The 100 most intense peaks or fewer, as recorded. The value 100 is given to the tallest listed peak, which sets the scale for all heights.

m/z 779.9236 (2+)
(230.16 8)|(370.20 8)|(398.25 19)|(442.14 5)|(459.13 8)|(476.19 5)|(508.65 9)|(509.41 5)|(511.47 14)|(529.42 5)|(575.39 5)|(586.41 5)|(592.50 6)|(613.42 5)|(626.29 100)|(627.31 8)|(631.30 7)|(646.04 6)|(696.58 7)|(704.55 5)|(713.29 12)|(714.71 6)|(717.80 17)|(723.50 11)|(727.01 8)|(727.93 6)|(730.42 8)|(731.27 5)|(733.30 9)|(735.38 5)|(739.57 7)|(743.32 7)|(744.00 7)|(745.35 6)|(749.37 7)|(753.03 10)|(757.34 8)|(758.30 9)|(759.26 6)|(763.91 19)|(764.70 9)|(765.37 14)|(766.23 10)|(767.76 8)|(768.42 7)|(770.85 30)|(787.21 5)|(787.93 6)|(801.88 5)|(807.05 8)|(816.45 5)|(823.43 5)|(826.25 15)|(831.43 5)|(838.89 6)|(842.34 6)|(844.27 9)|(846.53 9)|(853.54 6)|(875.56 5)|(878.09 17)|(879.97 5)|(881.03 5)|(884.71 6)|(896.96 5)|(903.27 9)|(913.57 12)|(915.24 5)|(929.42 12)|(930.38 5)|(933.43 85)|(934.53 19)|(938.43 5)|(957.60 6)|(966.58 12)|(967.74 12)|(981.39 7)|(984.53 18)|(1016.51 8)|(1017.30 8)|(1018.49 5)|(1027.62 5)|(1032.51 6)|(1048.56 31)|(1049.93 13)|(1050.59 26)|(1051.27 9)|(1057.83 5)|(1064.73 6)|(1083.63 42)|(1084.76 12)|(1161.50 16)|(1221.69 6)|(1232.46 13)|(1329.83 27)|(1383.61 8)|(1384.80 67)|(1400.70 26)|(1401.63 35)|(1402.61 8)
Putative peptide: (tmt)-PALDSLSAVWDR
Reliability: 99%
Not ruled out: -
Formula: C67[13C]4H112N17[15N]O21
Calculated monoisotopic mass: 1557.8354 Da
Precursor error: -1.8 ppm
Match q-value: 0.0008
Organism: Homo sapiens
Peaks accounted for: 370.20 = a2, 398.25 = b2, 459.13 = y3-NH3, 476.19 = y3, 511.47 = b3, 575.39 = y4, 626.29 = b4, 627.31 = b4 13C, 713.29 = b5, 733.30 = y6, 770.85 = p-H2O^2, 826.25 = b6, 846.53 = y7, 913.57 = b7, 933.43 = y8, 934.53 = y8 13C, 966.58 = b8-H2O, 984.53 = b8, 1048.56 = y9, 1083.63 = b9, 1084.76 = b9 13C, 1161.50 = y10, 1232.46 = y11, 1384.80 = b11

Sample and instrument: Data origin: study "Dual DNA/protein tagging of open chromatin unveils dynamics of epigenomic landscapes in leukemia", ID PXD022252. The biological material was derived from Homo sapiens. Sample conditions: material: nuclear lysate; extract: streptavidin enrichment of biotin-tagged chromatin proteins. Proteins were cut into peptides with trypsin. For these measurements the instrument was LTQ Orbitrap and fragmentation was done by CID. Expect fragment mass errors of up to 0.5 m/z.